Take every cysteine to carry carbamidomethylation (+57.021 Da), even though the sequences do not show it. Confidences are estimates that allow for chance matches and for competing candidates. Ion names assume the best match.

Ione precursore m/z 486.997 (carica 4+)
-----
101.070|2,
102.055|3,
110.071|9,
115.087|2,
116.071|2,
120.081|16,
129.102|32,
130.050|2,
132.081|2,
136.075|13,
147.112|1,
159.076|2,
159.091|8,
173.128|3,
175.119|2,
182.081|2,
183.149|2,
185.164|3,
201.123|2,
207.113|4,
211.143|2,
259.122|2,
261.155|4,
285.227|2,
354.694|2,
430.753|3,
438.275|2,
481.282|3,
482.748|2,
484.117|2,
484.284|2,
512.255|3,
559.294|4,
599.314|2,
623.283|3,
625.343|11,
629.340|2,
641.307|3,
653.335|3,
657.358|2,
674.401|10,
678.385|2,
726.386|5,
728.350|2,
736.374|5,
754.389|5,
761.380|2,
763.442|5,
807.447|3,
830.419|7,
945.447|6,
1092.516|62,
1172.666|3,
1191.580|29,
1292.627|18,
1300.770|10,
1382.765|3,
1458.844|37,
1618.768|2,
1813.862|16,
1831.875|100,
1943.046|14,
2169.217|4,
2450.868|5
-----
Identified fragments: 1831.875 y15, 1092.516 y9, 1191.580 y10, 1292.627 y11, 120.081 immonium F, 1813.862 y15-H2O, 136.075 immonium Y, 625.343 a5, 830.419 y7, 945.447 y8, 736.374 b6-H2O, 726.386 a6, 754.389 b6, 559.294 y5, 173.128 TV-CO internal, 653.335 b5, 728.350 y12++, 1618.768 y13, 201.123 TV internal
Matches:
* IGRYYTVFDRDNNRVG (prob. 99%)
Matched intensity: 59%
Bond coverage: 9 of 15
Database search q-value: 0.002
From protein: Cathepsin D (CTSD, P07339)
Location: 390-405
Protein's organism: Homo sapiens
Observed mass: 1943.959 Da

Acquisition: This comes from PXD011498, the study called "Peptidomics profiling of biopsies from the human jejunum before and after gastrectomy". The sample was sourced from Homo sapiens. The sample: material: jejunum biopsy tissue; extract: peptides, guanidine HCl homogenate, acetonitrile precipitation, HLB solid phase extraction, reduced and alkylated. Which protease was used? None; the peptides were measured undigested. The instrument used was Q Exactive.